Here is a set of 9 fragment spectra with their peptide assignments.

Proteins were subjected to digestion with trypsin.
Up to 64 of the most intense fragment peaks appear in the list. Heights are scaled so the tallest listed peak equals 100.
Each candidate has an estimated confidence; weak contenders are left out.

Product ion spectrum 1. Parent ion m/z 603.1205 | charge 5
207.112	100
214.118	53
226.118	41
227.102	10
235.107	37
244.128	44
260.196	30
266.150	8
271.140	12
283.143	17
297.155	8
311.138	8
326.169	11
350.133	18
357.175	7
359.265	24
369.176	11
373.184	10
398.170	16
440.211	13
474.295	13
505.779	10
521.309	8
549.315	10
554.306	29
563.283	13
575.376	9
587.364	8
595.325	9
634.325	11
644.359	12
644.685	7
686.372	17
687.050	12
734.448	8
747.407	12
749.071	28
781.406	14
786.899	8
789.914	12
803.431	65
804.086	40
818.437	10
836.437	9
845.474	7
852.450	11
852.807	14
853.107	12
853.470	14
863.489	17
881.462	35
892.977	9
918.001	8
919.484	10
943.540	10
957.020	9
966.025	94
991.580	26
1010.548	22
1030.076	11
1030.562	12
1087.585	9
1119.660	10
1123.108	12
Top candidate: NVGVSFYADKPEVTQEQKKEFLDVIK - confident
Backbone bonds with an ion: 14 of 25
Order not fixed by the main ion series: N1-V2, F6-Y7, P11-K18, F21-L22, I25-K26
Annotation: 207.112 int. SF-CO; 214.118 b2; 227.102 int. PE; 235.107 int. SF; 244.128 int. DK; 260.196 y2; 271.140 b3; 283.143 int. FY-CO; 311.138 int. FY; 326.169 int. PEV; 350.133 int. YAD; 359.265 y3; 398.170 int. SFY; 440.211 b5-NH3; 474.295 y4; 644.359 y16³⁺; 687.050 y17³⁺; 734.448 y6; 749.071 y19³⁺; 845.474 y7-H2O; 852.450 y21³⁺; 863.489 y7; 881.462 y22³⁺; 957.020 y16-H2O²⁺; 966.025 y16²⁺; 991.580 y8; 1030.076 y17²⁺; 1087.585 y18²⁺; 1123.108 y19²⁺

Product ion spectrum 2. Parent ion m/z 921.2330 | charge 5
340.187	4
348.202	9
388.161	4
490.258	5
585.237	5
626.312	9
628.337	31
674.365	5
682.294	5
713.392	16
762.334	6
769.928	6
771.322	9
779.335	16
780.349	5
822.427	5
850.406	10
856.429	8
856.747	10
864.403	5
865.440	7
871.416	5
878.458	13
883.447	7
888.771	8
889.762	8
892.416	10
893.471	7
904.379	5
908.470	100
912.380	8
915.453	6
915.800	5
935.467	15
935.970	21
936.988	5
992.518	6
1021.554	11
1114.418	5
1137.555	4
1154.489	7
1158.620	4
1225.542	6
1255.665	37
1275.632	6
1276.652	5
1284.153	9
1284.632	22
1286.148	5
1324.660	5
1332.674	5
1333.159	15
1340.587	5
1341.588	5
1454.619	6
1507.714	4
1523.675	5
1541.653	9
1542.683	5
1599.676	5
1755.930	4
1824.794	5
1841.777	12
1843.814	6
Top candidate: LEGDSLIHC[Carbamidomethyl]EADNSWNPPPPTC[Carbamidomethyl]ELNGC[Carbamidomethyl]LGLPHIPHALWER - fairly confident
Backbone bonds with an ion: 17 of 39
Order not fixed by the main ion series: L1-H8, C9-A11, W15-N16, P19-L24, G26-C27, G29-L30, P34-H35, A36-R40
Annotation: 348.202 int. LPH; 388.161 int. NSW; 585.237 int. PPTC[Carbamidomethyl]E; 628.337 y10²⁺; 674.365 y5; 713.392 y12²⁺; 762.334 b14-H2O²⁺; 769.928 y13²⁺; 771.322 b14²⁺; 856.429 y22³⁺; 865.440 b8; 878.458 y15²⁺; 888.771 y23³⁺; 908.470 y7; 912.380 b16-H2O²⁺; 935.467 y16²⁺; 935.970 y16²⁺ M+1; 1021.554 y8; 1158.620 y9; 1225.542 b11; 1255.665 y10; 1275.632 y22-NH3²⁺; 1284.153 y22²⁺; 1332.674 y23²⁺; 1340.587 b12; 1341.588 b12 M+1; 1454.619 b13; 1541.653 b14; 1755.930 y15; 1841.777 b16

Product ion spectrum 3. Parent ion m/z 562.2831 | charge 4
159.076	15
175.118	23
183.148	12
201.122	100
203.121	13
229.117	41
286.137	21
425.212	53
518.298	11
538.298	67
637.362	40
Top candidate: DLASLGRDDFTSLSMVLYSR - fairly confident
Backbone bonds with an ion: 5 of 19
Order not fixed by the main ion series: D1-L2, A3-M15, Y18-S19
Annotation: 159.076 int. AS; 175.118 y1; 201.122 a2; 229.117 b2; 425.212 y3; 538.298 y4; 637.362 y5

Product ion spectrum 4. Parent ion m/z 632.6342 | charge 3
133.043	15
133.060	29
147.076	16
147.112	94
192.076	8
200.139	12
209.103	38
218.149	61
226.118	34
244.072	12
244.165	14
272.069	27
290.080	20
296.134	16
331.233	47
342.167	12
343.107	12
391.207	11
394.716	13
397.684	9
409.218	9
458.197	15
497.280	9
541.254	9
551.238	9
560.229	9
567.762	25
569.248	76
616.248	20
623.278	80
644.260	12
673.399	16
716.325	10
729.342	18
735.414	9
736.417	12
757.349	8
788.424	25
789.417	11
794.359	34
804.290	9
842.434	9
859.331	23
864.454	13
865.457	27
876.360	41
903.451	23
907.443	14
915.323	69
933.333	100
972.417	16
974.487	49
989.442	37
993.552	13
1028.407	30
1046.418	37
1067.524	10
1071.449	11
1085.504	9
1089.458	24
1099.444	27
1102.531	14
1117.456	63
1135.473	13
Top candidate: AHSLC[Carbamidomethyl]PQLLC[Carbamidomethyl]RPSDQN - confident
Backbone bonds with an ion: 10 of 15
Order not fixed by the main ion series: A1-H2, P6-Q7, P12-Q15
Annotation: 133.043 immonium C(cam); 133.060 y1; 209.103 b2; 296.134 b3; 391.207 b4-H2O; 397.684 b7²⁺; 409.218 b4; 541.254 a5; 551.238 b5-H2O; 560.229 y5; 569.248 b5; 716.325 y6; 794.359 b7; 859.331 y7-NH3; 876.360 y7; 907.443 b8; 972.417 y8-NH3; 989.442 y8; 1085.504 y9-NH3; 1102.531 y9

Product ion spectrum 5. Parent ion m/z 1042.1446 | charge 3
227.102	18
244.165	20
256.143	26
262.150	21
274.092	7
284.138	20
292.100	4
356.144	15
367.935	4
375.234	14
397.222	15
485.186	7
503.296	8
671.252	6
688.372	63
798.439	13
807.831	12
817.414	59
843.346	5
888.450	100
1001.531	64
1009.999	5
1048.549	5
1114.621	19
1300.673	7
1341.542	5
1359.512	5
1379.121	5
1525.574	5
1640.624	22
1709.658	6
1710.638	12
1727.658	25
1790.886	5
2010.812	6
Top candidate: [Gln->pyro-Glu]-QWAPEEEEEREEDSPWLLAEGQQLSR - fairly confident
Backbone bonds with an ion: 10 of 25
Order not fixed by the main ion series: Q1-D13, P15-W16, G21-Q22, S25-R26
Annotation: 227.102 int. PE; 256.143 int. PW-CO; 262.150 y2; 284.138 int. PW; 356.144 int. PEE; 375.234 y3; 397.222 int. PWL; 485.186 int. PEEE; 503.296 y4; 688.372 y6; 817.414 y7; 888.450 y8; 1001.531 y9; 1114.621 y10; 1640.624 b13; 1709.658 b14-H2O; 1710.638 b14-NH3; 1727.658 b14; 2010.812 b16

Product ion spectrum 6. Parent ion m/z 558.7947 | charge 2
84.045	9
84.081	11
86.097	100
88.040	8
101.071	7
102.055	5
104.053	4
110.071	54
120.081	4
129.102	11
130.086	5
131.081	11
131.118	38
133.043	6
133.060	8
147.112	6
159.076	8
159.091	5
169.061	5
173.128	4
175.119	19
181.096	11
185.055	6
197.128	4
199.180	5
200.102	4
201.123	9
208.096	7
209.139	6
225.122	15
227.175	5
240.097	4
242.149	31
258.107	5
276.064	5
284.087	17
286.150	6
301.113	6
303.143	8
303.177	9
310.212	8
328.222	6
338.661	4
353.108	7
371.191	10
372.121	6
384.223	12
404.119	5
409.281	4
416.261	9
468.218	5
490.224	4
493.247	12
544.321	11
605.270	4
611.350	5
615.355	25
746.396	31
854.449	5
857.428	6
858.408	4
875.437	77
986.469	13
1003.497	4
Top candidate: LQEMAQIQR - confident
Backbone bonds with an ion: 8 of 8
Order not fixed by the main ion series: none
Annotation: 84.045 immonium E-H2O; 86.097 immonium L/I; 101.071 immonium Q; 102.055 immonium E; 104.053 immonium M; 175.119 y1; 200.102 int. AQ; 225.122 b2-NH3; 240.097 int. QE-H2O; 242.149 b2; 258.107 int. QE; 286.150 y2-NH3; 303.177 y2; 371.191 b3; 416.261 y3; 493.247 y8-H2O²⁺; 544.321 y4; 615.355 y5; 746.396 y6; 857.428 y7-H2O; 858.408 y7-NH3; 875.437 y7; 986.469 y8-NH3; 1003.497 y8

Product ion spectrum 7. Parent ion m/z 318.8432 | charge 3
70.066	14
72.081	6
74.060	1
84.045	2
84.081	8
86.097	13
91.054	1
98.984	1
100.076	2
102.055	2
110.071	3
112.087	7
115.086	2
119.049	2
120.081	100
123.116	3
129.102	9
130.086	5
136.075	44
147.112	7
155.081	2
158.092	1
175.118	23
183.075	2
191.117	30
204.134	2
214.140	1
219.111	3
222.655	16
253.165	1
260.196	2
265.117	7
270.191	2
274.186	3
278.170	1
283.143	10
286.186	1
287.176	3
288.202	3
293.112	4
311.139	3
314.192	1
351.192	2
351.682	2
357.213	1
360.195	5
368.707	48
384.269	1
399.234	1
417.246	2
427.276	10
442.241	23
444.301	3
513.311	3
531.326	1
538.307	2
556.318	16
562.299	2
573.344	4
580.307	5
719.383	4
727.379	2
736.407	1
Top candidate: AFYELRR - confident
Backbone bonds with an ion: 5 of 6
Order not fixed by the main ion series: L5-R6
Annotation: 84.045 immonium E-H2O; 86.097 immonium L/I; 102.055 immonium E; 112.087 immonium R-NH3; 120.081 immonium F; 136.075 immonium Y; 158.092 y1-NH3; 175.118 y1; 191.117 a2; 214.140 y3-NH3²⁺; 219.111 b2; 222.655 y3²⁺; 265.117 int. YE-CO; 270.191 int. LR; 278.170 y4-H2O²⁺; 283.143 int. FY-CO; 287.176 y4²⁺; 293.112 int. YE; 311.139 int. FY; 314.192 y2-NH3; 360.195 y5-NH3²⁺; 368.707 y5²⁺; 399.234 int. ELR; 427.276 y3-NH3; 442.241 y6²⁺; 444.301 y3; 556.318 y4-NH3; 562.299 int. YELR; 573.344 y4; 719.383 y5-NH3; 736.407 y5

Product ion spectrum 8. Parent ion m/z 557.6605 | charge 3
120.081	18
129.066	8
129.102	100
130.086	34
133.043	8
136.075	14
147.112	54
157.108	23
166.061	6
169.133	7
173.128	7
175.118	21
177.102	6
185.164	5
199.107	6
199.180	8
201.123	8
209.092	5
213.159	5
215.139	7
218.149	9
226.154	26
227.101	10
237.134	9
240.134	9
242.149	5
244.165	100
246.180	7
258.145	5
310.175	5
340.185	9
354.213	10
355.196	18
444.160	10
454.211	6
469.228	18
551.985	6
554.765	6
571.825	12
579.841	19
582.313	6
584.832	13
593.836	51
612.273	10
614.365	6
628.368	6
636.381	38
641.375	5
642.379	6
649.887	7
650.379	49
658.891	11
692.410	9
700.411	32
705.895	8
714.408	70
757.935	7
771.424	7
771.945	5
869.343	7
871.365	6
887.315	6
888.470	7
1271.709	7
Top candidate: RPPRPPSPISTIQPK - fairly confident
Backbone bonds with an ion: 5 of 14
Order not fixed by the main ion series: P2-T11
Annotation: 129.102 y1-H2O; 130.086 y1-NH3; 147.112 y1; 173.128 int. IS-CO; 201.123 int. IS; 215.139 int. TI; 226.154 y2-H2O; 237.134 b2-NH3; 242.149 int. IQ; 244.165 y2; 354.213 y3-H2O; 355.196 y3-NH3; 551.985 parent-NH3³⁺; 584.832 b11-H2O²⁺; 593.836 b11²⁺; 641.375 b12-H2O²⁺; 650.379 b12²⁺; 700.411 y13-H2O²⁺; 705.895 b13-NH3²⁺; 714.408 b13²⁺; 757.935 y14²⁺; 771.424 b7-NH3

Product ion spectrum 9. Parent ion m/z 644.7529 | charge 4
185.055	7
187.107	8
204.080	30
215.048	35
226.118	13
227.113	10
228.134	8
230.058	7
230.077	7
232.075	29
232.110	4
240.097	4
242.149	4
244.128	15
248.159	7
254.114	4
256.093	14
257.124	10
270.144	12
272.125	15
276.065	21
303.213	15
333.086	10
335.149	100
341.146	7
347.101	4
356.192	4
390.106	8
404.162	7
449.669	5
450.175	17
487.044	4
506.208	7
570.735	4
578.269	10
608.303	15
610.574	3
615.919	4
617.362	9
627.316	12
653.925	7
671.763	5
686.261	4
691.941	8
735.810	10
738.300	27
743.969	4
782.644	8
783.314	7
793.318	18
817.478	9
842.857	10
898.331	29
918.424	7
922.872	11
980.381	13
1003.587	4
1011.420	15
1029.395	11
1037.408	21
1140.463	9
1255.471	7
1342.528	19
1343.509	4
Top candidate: AC[Carbamidomethyl]DGVNDC[Carbamidomethyl]VDKSDELC[Carbamidomethyl]C[Carbamidomethyl]KDC[Carbamidomethyl]R - confident
Backbone bonds with an ion: 17 of 20
Order not fixed by the main ion series: A1-C2, G4-V5, C20-R21
Annotation: 204.080 a2; 230.077 int. ND; 232.075 b2; 244.128 int. DK; 272.125 int. DGV; 276.065 int. C[Carbamidomethyl]D; 333.086 int. C[Carbamidomethyl]DG; 335.149 y2; 347.101 b3; 390.106 int. NDC[Carbamidomethyl]; 404.162 int. C[Carbamidomethyl]KD; 449.669 y6²⁺; 450.175 y3; 506.208 y7²⁺; 570.735 y8²⁺; 578.269 y4; 653.925 y15³⁺; 671.763 y10²⁺; 691.941 y16³⁺; 735.810 y11²⁺; 738.300 y5; 743.969 y18³⁺; 793.318 y12²⁺; 842.857 y13²⁺; 898.331 y6; 922.872 y14²⁺; 980.381 y15²⁺; 1011.420 y7; 1037.408 y16²⁺; 1140.463 y8; 1255.471 y9; 1342.528 y10